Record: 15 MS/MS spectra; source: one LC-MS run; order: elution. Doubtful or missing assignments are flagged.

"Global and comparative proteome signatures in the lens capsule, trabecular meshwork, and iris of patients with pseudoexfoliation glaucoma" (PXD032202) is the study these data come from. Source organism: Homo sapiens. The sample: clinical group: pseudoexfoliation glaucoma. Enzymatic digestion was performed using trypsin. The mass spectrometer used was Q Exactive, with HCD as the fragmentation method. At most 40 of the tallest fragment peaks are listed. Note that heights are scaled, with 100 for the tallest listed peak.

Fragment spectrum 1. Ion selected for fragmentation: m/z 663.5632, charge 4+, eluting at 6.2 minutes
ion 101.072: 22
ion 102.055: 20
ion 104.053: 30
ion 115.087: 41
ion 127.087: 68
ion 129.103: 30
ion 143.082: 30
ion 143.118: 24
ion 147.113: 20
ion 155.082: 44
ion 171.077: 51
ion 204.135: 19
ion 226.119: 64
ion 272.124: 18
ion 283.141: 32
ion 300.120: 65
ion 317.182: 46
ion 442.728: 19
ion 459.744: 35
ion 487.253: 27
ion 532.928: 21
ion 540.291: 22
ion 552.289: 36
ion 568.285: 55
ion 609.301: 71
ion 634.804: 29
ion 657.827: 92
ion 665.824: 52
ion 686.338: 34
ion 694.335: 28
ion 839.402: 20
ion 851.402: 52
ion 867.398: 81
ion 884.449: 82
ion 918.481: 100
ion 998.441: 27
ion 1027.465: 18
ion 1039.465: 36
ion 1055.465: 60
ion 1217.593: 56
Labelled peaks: 147.11 (y1+), 204.14 (y2+), 317.18 (y3+), 918.48 (y9+), 459.74 (y9++), 1217.59 (y12+), 609.30 (y12++), 657.83 (y13++), 686.34 (y14++), 532.93 (y16+++), 568.29 (b6+), 867.40 (b9+), 998.44 (b10+), 1055.47 (b11+), 129.10 (y1-H2O+), 540.29 (a6+), 839.40 (a9+), 1027.47 (a11+), 127.09 (internal GP-CO), 143.08 (internal GP[+15.9949]-CO), 155.08 (internal GP), 171.08 (internal GP[+15.9949]), 226.12 (internal PQ), 283.14 (internal GPQ), 300.12 (internal P[+15.9949]GE), 101.07 (immonium Q), 102.06 (immonium E), 104.05 (immonium M)
Peptide: RGP[+15.9949]P[+15.9949]GAP[+15.9949]GEMGPQGPP[+15.9949]GEP[+15.9949]GFRGAP[+15.9949]GK
Confidence: 15%
Not ruled out: RGPP[+15.9949]GAP[+15.9949]GEM[+15.9949]GPQGPP[+15.9949]GEP[+15.9949]GFRGAP[+15.9949]GK (15%)

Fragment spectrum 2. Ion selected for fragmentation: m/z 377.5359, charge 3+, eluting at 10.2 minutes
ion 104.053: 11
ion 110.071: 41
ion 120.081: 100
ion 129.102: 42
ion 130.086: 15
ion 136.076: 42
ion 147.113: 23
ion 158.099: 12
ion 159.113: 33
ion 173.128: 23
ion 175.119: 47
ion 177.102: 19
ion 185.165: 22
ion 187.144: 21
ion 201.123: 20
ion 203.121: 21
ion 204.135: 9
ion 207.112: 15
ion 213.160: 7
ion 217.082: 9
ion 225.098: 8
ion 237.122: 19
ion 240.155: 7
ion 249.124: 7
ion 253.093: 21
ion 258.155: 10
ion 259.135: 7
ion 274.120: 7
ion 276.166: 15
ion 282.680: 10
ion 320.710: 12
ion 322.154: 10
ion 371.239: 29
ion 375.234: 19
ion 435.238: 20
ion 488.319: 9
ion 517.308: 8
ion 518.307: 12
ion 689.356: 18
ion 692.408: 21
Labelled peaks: 175.12 (y1+), 276.17 (y2+), 375.23 (y3+), 488.32 (y4+), 692.41 (y6+), 258.16 (y2-H2O+), 159.11 (a2+), 110.07 (immonium H), 120.08 (immonium F)
Peptide: SVDHGFLVTR
Confidence: 99%
Calculated mass: 1129.5880 Da
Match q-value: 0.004

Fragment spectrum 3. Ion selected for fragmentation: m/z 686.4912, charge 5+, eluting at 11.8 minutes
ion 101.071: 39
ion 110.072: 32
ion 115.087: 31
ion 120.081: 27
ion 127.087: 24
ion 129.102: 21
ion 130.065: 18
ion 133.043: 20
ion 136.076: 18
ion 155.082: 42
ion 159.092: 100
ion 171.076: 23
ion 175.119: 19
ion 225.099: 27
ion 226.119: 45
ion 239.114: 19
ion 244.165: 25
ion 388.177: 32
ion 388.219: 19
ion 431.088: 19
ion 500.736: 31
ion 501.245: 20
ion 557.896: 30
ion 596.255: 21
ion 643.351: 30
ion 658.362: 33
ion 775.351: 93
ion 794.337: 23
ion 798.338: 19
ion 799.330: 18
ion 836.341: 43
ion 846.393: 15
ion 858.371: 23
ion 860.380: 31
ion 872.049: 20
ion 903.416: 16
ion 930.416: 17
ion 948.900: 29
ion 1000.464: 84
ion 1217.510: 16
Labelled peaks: 175.12 (y1+), 775.35 (y6+), 388.18 (y6++), 846.39 (y7+), 903.42 (y8+), 1000.46 (y9+), 500.74 (y9++), 1217.51 (y11+), 225.10 (b2+), 836.34 (b16++), 557.90 (b16+++), 948.90 (b18++), 501.25 (y4-NH3+), 127.09 (internal GP-CO), 155.08 (internal GP), 226.12 (internal PQ), 239.11 (internal HT), 101.07 (immonium Q), 110.07 (immonium H), 133.04 (immonium C(cam)), 159.09 (immonium W)
Peptide: HSPHGC[+57.0215]C[+57.0215]PDGHTASLGPQWQGC[+57.0215]PGAPC[+57.0215]QQSR as its M+1 isotope
Confidence: 85%
Not ruled out: HSPHGC[+57.0215]C[+57.0215]PDGHTASLGPQWQ[+0.9840]GC[+57.0215]PGAPC[+57.0215]QQSR (5%)
Calculated mass: 3426.4248 Da
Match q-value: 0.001

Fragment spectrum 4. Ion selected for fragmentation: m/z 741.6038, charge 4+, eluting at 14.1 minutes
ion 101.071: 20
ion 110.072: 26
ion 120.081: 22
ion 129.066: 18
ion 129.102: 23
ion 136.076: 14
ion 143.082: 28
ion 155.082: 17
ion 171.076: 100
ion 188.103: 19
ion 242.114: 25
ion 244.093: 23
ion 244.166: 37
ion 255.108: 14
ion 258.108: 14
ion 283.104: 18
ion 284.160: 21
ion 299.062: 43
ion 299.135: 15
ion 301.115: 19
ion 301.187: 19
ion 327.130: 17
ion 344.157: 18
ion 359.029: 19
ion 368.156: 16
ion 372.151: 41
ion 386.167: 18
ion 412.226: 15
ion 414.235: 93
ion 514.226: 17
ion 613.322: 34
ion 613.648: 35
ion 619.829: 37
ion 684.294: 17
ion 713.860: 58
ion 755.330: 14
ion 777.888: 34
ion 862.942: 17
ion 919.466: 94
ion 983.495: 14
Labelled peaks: 244.17 (y2+), 301.19 (y3+), 414.24 (y4+), 619.83 (y13++), 713.86 (y15++), 777.89 (y16++), 862.94 (y18++), 919.47 (y19++), 983.50 (y21++), 244.09 (b3+), 301.12 (b4+), 372.15 (b5+), 129.10 (y1-H2O+), 284.16 (y3-NH3+), 283.10 (b4-H2O+), 344.16 (a5+), 129.07 (internal AG), 143.08 (internal AA), 155.08 (internal GP), 171.08 (internal P[+15.9949]G), 242.11 (internal GAP[+15.9949]), 258.11 (internal P[+15.9949]GS), 299.14 (internal GAP[+15.9949]G), 386.17 (internal P[+15.9949]GSQ), 514.23 (internal P[+15.9949]GSQGA), 101.07 (immonium Q)
Peptide: GDAGAP[+15.9949]GAP[+15.9949]GSQGAP[+15.9949]GLQGMP[+15.9949]GERGAAGLP[+15.9949]GPK
Confidence: 35%

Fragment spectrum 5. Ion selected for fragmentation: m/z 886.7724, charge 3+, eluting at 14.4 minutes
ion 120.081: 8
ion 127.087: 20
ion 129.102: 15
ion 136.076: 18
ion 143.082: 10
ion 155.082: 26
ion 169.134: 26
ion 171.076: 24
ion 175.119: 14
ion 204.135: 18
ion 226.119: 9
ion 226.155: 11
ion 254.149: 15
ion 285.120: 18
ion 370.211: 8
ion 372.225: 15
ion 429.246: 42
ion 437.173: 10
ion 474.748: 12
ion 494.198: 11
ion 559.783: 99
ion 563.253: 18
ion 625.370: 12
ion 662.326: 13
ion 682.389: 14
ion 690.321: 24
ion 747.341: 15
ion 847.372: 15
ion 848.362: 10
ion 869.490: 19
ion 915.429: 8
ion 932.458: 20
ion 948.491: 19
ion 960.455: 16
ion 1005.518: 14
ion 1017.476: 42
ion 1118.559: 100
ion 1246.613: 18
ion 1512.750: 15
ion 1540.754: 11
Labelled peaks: none
Peptide: no reliable match

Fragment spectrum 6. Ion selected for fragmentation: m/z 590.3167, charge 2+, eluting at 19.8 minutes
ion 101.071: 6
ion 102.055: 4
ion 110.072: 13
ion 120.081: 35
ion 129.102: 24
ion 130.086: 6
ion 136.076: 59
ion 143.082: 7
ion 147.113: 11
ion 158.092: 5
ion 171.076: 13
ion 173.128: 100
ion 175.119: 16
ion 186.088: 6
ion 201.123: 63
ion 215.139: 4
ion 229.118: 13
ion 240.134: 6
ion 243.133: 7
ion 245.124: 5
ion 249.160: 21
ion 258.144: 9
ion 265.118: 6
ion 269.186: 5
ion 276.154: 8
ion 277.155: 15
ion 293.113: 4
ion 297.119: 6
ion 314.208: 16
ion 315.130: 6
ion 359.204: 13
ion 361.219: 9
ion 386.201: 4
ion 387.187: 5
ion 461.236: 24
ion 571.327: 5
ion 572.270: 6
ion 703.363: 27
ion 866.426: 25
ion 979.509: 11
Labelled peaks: 147.11 (y1+), 276.15 (y2+), 461.24 (y4+), 703.36 (y6+), 866.43 (y7+), 979.51 (y8+), 201.12 (b2+), 314.21 (b3+), 129.10 (y1-H2O+), 130.09 (y1-NH3+), 258.14 (y2-H2O+), 386.20 (y3-H2O+), 387.19 (y3-NH3+), 572.27 (y5-H2O+), 173.13 (a2+), 158.09 (internal GQ-CO), 186.09 (internal GQ), 215.14 (internal LE-CO), 243.13 (internal LE), 249.16 (internal LY-CO), 277.16 (internal LY), 297.12 (internal EGQ-H2O), 315.13 (internal EGQ), 101.07 (immonium Q), 102.06 (immonium E), 136.08 (immonium Y)
Peptide: SLLYLEGQEK
Confidence: 99%
Calculated mass: 1178.6183 Da
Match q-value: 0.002

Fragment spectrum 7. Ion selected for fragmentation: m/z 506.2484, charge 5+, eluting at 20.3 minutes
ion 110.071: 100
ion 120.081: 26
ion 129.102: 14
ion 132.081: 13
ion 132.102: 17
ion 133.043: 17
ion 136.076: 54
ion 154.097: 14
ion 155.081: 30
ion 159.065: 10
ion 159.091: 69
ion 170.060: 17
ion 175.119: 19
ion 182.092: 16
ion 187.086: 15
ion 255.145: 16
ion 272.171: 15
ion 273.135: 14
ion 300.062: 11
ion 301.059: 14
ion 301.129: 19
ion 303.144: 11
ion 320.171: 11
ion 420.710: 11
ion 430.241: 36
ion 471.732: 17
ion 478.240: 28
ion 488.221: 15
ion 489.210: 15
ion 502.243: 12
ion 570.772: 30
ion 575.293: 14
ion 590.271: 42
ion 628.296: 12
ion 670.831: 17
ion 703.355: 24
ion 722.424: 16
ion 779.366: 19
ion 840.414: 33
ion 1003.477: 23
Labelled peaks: 175.12 (y1+), 272.17 (y2+), 430.24 (y4+), 590.27 (y5+), 703.36 (y6+), 840.41 (y7+), 420.71 (y7++), 1003.48 (y8+), 502.24 (y8++), 570.77 (y9++), 670.83 (y11++), 255.15 (y2-NH3+), 182.09 (b2-H2O+), 471.73 (b8-H2O++), 628.30 (b11-H2O++), 273.14 (internal HY-CO), 301.13 (internal HY), 320.17 (internal YR), 110.07 (immonium H), 133.04 (immonium C(cam)), 136.08 (immonium Y), 159.09 (immonium W)
Peptide: QAWYRPASPESLHYHLC[+57.0215]SAPR as its M+1 isotope
Confidence: 90%
Calculated mass: 2525.2022 Da
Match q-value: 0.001

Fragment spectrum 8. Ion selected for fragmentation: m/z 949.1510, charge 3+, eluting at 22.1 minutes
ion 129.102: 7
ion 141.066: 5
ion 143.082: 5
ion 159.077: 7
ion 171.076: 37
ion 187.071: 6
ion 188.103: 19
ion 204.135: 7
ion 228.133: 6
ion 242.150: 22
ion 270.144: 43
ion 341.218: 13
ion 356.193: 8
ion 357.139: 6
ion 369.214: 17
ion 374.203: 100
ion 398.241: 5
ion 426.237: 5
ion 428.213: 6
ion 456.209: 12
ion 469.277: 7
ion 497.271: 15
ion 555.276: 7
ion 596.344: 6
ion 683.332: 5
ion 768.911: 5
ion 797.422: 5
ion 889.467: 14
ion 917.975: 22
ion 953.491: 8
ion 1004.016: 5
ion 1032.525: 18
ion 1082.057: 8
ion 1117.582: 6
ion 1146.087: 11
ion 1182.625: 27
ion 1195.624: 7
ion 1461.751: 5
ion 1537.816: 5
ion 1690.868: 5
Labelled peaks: 204.14 (y2+), 374.20 (y4+), 1182.63 (y13+), 768.91 (y17++), 797.42 (y18++), 889.47 (y20++), 917.98 (y21++), 953.49 (y22++), 1004.02 (y23++), 1032.53 (y24++), 1082.06 (y25++), 1117.58 (y26++), 1146.09 (y27++), 1195.62 (y28++), 187.07 (b2+), 357.14 (b4+), 456.21 (b5+), 555.28 (b6+), 683.33 (b8+), 129.10 (y1-H2O+), 356.19 (y4-H2O+), 159.08 (a2+), 428.21 (a5+), 143.08 (internal AA), 171.08 (internal P[+15.9949]G), 228.13 (internal VGA), 242.15 (internal AGI), 270.14 (internal P[+15.9949]GV), 369.21 (internal P[+15.9949]GVV), 426.24 (internal P[+15.9949]GVVG), 497.27 (internal P[+15.9949]GVVGA)
Peptide: GEP[+15.9949]GVVGAVGTAGPSGPSGLPGERGAAGIP[+15.9949]GGK
Confidence: 70%

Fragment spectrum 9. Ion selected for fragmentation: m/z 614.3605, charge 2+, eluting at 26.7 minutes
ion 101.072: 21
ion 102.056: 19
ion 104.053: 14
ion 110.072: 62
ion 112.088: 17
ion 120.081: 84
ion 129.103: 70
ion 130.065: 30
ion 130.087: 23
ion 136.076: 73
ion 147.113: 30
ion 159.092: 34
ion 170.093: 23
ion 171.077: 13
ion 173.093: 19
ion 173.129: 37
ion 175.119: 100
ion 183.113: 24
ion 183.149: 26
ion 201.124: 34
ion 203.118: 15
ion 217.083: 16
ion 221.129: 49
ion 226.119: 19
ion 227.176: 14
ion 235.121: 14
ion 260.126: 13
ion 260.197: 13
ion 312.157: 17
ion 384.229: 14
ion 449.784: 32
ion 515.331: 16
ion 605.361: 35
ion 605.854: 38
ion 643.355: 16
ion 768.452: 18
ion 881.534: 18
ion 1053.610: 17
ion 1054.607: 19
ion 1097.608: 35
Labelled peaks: 175.12 (y1+), 515.33 (y4+), 449.78 (y7++), 201.12 (b2+), 1053.61 (b9+), 768.45 (y6-NH3+), 881.53 (y7-NH3+), 1097.61 (y9-NH3+), 183.11 (b2-H2O+), 312.16 (b3-H2O+), 173.13 (a2+), 605.36 (precursor-H2O++), 605.85 (precursor-NH3++), 101.07 (immonium Q), 102.06 (immonium E), 112.09 (immonium R-NH3), 1054.61 (b9+ iso1)
Peptide: ISELNRVIQR
Confidence: 80%

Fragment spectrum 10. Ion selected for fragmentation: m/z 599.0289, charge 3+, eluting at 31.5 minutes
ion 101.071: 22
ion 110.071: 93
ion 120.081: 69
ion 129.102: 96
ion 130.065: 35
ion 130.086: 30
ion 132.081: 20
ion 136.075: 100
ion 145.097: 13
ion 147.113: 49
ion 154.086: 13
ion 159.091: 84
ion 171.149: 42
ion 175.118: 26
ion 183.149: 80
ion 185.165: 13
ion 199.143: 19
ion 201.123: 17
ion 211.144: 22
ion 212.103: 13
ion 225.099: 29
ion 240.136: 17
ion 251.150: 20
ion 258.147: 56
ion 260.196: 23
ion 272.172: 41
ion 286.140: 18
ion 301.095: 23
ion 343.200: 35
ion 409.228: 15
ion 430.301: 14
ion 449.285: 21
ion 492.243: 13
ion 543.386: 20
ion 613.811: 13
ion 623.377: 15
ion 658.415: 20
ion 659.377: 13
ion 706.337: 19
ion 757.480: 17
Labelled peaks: 147.11 (y1+), 260.20 (y2+), 623.38 (y5+), 129.10 (y1-H2O+), 130.09 (y1-NH3+), 120.08 (immonium F), 136.08 (immonium Y)
Peptide: KLVKEGPFGTLVYTIK as its M+2 isotope
Confidence: 60%

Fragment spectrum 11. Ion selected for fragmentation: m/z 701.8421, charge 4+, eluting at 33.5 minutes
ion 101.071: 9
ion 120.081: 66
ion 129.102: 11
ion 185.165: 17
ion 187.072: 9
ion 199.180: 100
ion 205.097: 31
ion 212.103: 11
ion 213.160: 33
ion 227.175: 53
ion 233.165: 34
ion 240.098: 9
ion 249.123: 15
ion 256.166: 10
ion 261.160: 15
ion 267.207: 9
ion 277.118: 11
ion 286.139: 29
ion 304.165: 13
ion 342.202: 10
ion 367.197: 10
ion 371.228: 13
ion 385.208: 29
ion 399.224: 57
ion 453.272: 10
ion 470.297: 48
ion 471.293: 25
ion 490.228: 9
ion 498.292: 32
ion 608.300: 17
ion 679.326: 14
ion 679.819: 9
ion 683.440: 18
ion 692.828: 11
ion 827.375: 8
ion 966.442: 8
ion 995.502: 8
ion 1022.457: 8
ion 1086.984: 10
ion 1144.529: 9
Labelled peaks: 471.29 (y4+), 995.50 (y9+), 966.44 (y17++), 227.18 (b2+), 129.10 (y1-H2O+), 827.38 (y15-NH3++), 1022.46 (y18-NH3++), 199.18 (a2+), 101.07 (immonium Q), 120.08 (immonium F)
Peptide: IIIFEQENFQGHSHELN[-17.0265]GPC[+57.0215]PNLK
Confidence: 30%
Not ruled out: IIIFEQEN[-17.0265]FQGHSHELNGPC[+57.0215]PNLK (5%)

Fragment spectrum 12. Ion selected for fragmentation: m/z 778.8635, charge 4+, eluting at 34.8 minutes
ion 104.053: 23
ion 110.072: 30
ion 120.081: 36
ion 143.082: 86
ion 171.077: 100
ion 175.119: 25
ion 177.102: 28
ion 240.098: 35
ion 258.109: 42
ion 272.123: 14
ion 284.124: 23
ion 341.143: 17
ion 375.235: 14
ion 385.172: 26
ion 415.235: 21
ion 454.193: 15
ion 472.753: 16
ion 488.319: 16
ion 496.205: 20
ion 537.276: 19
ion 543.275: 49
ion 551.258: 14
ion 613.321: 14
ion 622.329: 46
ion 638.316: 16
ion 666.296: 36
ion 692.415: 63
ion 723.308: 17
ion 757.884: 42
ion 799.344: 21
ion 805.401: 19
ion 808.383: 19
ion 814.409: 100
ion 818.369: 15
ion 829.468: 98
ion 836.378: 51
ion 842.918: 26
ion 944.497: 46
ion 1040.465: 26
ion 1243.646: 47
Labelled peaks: 175.12 (y1+), 375.24 (y3+), 488.32 (y4+), 692.42 (y6+), 829.47 (y7+), 415.24 (y7++), 944.50 (y8+), 472.75 (y8++), 1243.65 (y11+), 622.33 (y11++), 757.88 (y14++), 814.41 (y15++), 543.28 (y15+++), 842.92 (y16++), 1040.47 (b11+), 613.32 (y11-H2O++), 805.40 (y15-H2O++), 177.10 (a2+), 143.08 (internal P[+15.9949]G-CO), 171.08 (internal P[+15.9949]G), 240.10 (internal P[+15.9949]GS-H2O), 258.11 (internal P[+15.9949]GS), 272.12 (internal P[+15.9949]GT), 284.12 (internal P[+15.9949]GP[+15.9949]), 341.14 (internal GP[+15.9949]P[+15.9949]G), 385.17 (internal P[+15.9949]P[+15.9949]GT), 496.21 (internal PP[+15.9949]GP[+15.9949]D), 104.05 (immonium M), 110.07 (immonium H), 120.08 (immonium F)
Peptide: GFP[+15.9949]GPP[+15.9949]GP[+15.9949]DGLP[+15.9949]GSMGP[+15.9949]P[+15.9949]GTP[+15.9949]SVDHGFLVTR
Confidence: 15%
Not ruled out: GFP[+15.9949]GP[+15.9949]P[+15.9949]GPDGLP[+15.9949]GSMGP[+15.9949]P[+15.9949]GTP[+15.9949]SVDHGFLVTR (15%); GFP[+15.9949]GPP[+15.9949]GPDGLP[+15.9949]GSM[+15.9949]GP[+15.9949]P[+15.9949]GTP[+15.9949]SVDHGFLVTR (5%)

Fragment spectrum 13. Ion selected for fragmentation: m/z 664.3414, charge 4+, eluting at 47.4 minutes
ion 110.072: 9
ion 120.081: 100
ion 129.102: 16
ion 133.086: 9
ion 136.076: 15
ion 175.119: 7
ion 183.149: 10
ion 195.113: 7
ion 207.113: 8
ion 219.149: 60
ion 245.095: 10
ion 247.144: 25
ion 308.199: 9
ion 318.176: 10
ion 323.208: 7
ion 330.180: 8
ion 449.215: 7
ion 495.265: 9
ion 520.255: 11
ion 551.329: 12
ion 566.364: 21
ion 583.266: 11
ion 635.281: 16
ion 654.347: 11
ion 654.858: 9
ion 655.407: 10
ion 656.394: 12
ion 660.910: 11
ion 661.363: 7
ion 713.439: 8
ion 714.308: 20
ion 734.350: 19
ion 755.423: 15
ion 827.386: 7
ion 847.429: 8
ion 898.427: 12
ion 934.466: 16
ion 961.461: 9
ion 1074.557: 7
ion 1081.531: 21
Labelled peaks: 175.12 (y1+), 583.27 (y4+), 714.31 (y5+), 827.39 (y6+), 898.43 (y7+), 661.36 (b5+), 961.46 (b8+), 1074.56 (b9+), 755.42 (b13++), 308.20 (internal PPI), 323.21 (internal KPP), 120.08 (immonium F), 136.08 (immonium Y)
Peptide: YLRLDGNEIKPPIPM[+15.9949]ALMTC[+57.0215]FR as its M+3 isotope
Confidence: 70%
Not ruled out: YLRLDGNEIKPPIP[+15.9949]MALMTC[+57.0215]FR as its M+3 isotope (15%)

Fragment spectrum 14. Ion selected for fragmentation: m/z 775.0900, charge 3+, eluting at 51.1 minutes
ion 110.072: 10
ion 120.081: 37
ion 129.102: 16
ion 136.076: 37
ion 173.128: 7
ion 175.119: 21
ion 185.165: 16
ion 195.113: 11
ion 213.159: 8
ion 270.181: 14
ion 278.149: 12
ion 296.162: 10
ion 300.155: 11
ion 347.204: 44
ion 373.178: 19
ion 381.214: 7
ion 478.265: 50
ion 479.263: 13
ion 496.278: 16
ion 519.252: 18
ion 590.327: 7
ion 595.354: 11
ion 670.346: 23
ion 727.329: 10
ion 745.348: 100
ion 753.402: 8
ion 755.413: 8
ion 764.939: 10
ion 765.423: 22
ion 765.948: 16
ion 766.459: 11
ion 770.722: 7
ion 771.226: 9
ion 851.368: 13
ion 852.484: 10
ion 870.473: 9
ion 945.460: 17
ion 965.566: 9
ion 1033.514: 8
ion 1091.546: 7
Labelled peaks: 175.12 (y1+), 347.20 (y3+), 519.25 (y5+), 745.35 (y7+), 373.18 (y7++), 945.46 (y9+), 670.35 (y13++), 213.16 (b2+), 270.18 (b3+), 381.21 (b4-H2O+), 852.48 (b9-H2O+), 965.57 (b10-H2O+), 185.17 (a2+), 195.11 (internal PP), 278.15 (internal PPT-H2O), 296.16 (internal PPT), 300.16 (internal LGE), 496.28 (internal PPTVT)
Peptide: VLGELTISGLPPTVTVPEGDTAR as its M+1 isotope
Confidence: 90%
Calculated mass: 2321.2478 Da
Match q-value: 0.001

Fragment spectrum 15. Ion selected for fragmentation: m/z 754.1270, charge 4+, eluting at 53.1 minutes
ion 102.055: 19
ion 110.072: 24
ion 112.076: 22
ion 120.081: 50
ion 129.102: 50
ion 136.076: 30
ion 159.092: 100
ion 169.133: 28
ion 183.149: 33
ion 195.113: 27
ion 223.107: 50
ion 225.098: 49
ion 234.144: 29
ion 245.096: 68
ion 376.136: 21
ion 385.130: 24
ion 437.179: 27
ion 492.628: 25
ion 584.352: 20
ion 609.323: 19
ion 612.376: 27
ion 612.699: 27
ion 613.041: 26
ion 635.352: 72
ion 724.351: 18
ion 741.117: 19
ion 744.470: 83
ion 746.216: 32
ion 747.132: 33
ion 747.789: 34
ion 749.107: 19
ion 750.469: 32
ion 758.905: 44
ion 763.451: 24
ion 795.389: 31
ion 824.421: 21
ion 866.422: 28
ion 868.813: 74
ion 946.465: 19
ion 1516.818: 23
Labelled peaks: 635.35 (y5+), 763.45 (y6+), 1516.82 (y13+), 758.91 (y13++), 824.42 (y14++), 946.47 (y16++), 437.18 (b3+), 223.11 (a2+), 376.14 (internal PM[+15.9949]M), 102.06 (immonium E), 136.08 (immonium Y), 159.09 (immonium W)
Peptide: SYWLSTTAPLPM[+15.9949]MPVAEDEIKPYISR as its M+2 isotope
Confidence: 30%
Not ruled out: SYWLSTTAPLP[+15.9949]MMPVAEDEIKPYISR as its M+2 isotope (20%)